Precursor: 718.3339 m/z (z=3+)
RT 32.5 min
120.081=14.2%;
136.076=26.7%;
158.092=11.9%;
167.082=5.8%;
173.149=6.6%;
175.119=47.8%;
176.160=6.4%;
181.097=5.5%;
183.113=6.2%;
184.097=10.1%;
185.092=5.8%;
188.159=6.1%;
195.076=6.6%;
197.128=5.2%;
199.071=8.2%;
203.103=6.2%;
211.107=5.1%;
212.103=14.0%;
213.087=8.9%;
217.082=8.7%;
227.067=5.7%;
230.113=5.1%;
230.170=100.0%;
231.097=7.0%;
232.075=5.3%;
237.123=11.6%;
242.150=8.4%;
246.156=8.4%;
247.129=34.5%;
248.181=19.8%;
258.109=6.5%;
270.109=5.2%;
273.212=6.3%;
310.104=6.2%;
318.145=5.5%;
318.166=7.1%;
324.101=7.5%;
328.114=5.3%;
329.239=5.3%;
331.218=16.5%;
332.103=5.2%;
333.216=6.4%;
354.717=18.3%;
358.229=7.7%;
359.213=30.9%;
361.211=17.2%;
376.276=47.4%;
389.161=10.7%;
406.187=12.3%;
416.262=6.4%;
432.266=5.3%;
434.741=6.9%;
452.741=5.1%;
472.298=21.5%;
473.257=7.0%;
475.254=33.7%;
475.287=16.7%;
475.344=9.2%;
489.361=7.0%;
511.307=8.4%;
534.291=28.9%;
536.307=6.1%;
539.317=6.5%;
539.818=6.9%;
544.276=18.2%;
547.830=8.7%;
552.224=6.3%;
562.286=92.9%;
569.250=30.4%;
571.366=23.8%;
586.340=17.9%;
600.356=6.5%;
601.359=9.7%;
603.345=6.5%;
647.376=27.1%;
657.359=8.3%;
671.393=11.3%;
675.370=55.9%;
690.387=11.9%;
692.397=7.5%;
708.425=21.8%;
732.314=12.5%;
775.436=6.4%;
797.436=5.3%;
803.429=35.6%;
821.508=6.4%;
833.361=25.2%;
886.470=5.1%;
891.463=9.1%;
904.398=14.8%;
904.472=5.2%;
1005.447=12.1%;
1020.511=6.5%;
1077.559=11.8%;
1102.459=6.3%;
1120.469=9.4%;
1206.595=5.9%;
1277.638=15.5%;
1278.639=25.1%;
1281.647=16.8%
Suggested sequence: [TMT6plex]-MNSLQTEDTATYYC[Carbamidomethyl]AR
Match probability: 0.99
PTMs: a TMT 6/10/11-plex tag on the N-terminus and carbamidomethylation on C14; Theoretical neutral mass: 2151.9768 Da; Precursor mass error: +1.4 ppm; Order not fixed by the main ion series: none
Ion assignments: 136.076 [immonium Y], 158.092 [y1-NH3], 175.119 [y1], 230.170 [intact tag], 246.156 [y2], 333.216 [a1], 361.211 [b1], 389.161 [y3-NH3], 406.187 [y3], 475.254 [b2], 534.291 [a3], 544.276 [b3-H2O], 552.224 [y4-NH3], 562.286 [b3], 569.250 [y4], 647.376 [a4], 657.359 [b4-H2O], 675.370 [b4], 732.314 [y5], 775.436 [a5], 803.429 [b5], 833.361 [y6], 886.470 [b6-H2O], 904.398 [y7], 904.472 [b6], 1005.447 [y8], 1102.459 [y9-H2O], 1120.469 [y9]

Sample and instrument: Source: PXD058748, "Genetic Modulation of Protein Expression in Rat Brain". The origin of the sample is Rattus norvegicus. Conditions of this sample: material: whole brain. The digesting enzyme was trypsin. MS instrument: Orbitrap Fusion | fragmentation: HCD.